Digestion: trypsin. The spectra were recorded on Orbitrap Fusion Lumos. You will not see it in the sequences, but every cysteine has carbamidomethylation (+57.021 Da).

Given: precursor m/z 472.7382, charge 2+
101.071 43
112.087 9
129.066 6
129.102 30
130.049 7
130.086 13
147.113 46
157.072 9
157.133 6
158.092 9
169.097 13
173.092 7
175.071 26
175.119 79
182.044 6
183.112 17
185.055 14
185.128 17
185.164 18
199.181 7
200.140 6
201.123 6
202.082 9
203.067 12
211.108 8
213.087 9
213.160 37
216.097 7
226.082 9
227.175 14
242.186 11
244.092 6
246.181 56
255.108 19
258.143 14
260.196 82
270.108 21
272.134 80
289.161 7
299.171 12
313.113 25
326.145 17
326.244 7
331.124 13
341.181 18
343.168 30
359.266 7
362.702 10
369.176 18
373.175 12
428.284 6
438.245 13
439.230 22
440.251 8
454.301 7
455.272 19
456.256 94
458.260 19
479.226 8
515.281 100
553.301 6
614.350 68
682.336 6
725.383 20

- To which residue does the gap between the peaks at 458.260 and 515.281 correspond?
  Here the gap is 57.021, a match for glycine (G) with its residue mass of 57.021.

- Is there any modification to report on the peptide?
  Nope.

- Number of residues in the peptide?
  Residue count: 9.

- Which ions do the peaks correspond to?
  y1 +K 147.113 | y2 +V 246.181 | y4 +PD 458.260 | y5 +G 515.281 | y5^2 258.143 | y6 +V 614.350 | b2 +DS 203.067 | b3 +Q 331.124 | y1-H2O 129.102 | y1-NH3 130.086 | y4-H2O 440.251 | y7-NH3 725.383 | y7-H2O^2 362.702 | b2-H2O 185.055 | b3-H2O 313.113 | a2 175.071 | int GPD 270.108 | int VGPD 369.176 | imm Q 101.071

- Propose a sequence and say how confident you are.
  DSQVGPDVK (confidence 0.99)